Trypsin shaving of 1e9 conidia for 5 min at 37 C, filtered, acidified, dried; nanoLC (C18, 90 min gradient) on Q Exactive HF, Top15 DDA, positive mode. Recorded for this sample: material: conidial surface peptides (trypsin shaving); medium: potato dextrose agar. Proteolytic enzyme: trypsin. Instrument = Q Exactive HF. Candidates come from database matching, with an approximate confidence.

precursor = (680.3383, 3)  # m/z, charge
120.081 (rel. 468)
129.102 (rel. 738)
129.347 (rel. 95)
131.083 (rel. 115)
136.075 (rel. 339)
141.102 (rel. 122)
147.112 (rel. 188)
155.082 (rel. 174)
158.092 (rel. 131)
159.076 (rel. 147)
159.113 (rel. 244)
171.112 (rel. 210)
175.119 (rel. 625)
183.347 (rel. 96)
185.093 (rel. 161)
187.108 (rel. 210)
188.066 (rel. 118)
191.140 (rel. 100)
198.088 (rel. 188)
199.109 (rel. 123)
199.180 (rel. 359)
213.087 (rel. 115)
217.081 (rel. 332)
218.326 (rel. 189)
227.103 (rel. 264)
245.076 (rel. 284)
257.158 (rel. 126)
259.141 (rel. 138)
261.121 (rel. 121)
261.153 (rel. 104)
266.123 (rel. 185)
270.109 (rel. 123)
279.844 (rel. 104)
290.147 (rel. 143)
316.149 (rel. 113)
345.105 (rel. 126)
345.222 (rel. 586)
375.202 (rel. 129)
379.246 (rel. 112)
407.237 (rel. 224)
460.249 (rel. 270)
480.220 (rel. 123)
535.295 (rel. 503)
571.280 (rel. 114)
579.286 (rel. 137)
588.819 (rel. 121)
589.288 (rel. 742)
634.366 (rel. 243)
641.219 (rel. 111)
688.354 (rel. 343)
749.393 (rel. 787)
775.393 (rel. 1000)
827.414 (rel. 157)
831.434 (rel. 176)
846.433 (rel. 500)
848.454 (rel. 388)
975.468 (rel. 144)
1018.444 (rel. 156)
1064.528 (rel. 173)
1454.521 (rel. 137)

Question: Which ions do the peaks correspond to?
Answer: 775.393 -> y7+ | 749.393 -> b7+ | 589.288 -> y5+ | 175.119 -> y1+ | 345.222 -> y3+ | 535.295 -> b5+ | 846.433 -> y8+ | 848.454 -> b8+ | 688.354 -> y6+ | 217.081 -> int TD | 245.076 -> int DE | 460.249 -> y4+ | 159.113 -> int SV-CO | 634.366 -> b6+ | 407.237 -> b4+ | 187.108 -> int SV | 171.112 -> b2+ | 266.123 -> int HQ | 831.434 -> b8-NH3+ | 1064.528 -> b10+ | 159.076 -> int AS | 975.468 -> y9+ | 158.092 -> y1-NH3+ | 375.202 -> b7++ | 257.158 -> y2-NH3+ | 480.220 -> int HQVD | 571.280 -> y5-H2O+ | 316.149 -> int DVT | 379.246 -> a4+

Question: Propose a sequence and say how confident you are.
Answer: VAVHQVDVTDEASVEDAVR
How sure: 0.99

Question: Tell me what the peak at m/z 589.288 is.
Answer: m/z 589.288 is identified as y5+, representing the last 5 residues (EDAVR), charge 1+.

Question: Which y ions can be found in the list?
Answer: y1, y3, y4, y5, y6, y7, y8 and y9.

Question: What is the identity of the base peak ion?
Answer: The peak at m/z 775.393 is assigned to y7+, which represents the last 7 residues (SVEDAVR), charge 1+.